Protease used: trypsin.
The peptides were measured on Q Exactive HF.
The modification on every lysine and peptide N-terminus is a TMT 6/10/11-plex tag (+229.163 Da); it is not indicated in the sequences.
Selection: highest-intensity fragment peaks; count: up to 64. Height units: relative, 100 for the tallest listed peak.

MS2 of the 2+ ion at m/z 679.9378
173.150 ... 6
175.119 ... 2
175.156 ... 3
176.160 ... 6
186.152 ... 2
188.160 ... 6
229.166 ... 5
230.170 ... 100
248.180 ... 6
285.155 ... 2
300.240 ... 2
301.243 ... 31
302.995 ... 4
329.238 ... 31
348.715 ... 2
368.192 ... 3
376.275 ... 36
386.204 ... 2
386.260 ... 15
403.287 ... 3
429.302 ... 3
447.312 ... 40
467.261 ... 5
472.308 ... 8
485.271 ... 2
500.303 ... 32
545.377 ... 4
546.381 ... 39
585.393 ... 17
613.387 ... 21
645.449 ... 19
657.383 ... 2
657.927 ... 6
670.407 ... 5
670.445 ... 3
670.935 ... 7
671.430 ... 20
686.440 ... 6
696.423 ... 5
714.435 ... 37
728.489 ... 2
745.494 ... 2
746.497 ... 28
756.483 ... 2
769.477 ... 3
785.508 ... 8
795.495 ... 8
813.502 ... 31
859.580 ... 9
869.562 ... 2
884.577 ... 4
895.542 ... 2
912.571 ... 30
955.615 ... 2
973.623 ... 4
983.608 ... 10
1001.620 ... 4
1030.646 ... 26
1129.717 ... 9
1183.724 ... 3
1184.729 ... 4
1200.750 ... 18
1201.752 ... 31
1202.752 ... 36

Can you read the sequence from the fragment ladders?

In neutral form, the 2+ precursor at m/z 679.9378 has a mass of 1357.861 Da.

y ladder, starting at 19.018 for water plus a proton, read from the C-terminus:
y1 376.275: +357.257 = K(+229.16)
y2 447.312: +71.037 = A
y3 546.381: +99.069 = V
y4 645.449: +99.068 = V
y5 746.497: +101.048 = T
y6 859.580: +113.083 = L/I
y7 973.623: +114.043 = N
y8 1030.646: +57.023 = G
The last y ion falls 328.22 short of MH+, which corresponds to V with the terminal +229.16

Here is the b series, read from the N-terminus and starting from a proton (1.007):
b1 329.238: +328.231 = V with the terminal +229.16
b2 386.260: +57.022 = G
b3 500.303: +114.043 = N
b4 613.387: +113.084 = L/I
b5 714.435: +101.048 = T
b6 813.502: +99.067 = V
b7 912.571: +99.069 = V
b8 983.608: +71.037 = A
Mass difference, last b ion to MH+ minus H2O: 357.25 = K(+229.16)

We match the spectrum to VGNLTVVAK, calculated mass 1357.870 Da. These steps cannot tell L from I.

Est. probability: 0.99
Identified fragments: 376.275 y1 | 447.312 y2 | 546.381 y3 | 645.449 y4 | 746.497 y5 | 859.580 y6 | 973.623 y7 | 1030.646 y8 | 329.238 b1 | 386.260 b2 | 500.303 b3 | 613.387 b4 | 714.435 b5 | 813.502 b6 | 912.571 b7 | 983.608 b8 | 429.302 y2-H2O | 728.489 y5-H2O | 955.615 y7-H2O | 696.423 b5-H2O | 795.495 b6-H2O | 895.542 b7-NH3 | 301.243 a1 | 472.308 a3 | 585.393 a4 | 686.440 a5 | 785.508 a6 | 884.577 a7 | 670.935 precursor-H2O^2+ | 671.430 precursor-NH3^2+ | 285.155 internal-GNL | 386.204 internal-GNLT | 230.170 whole tag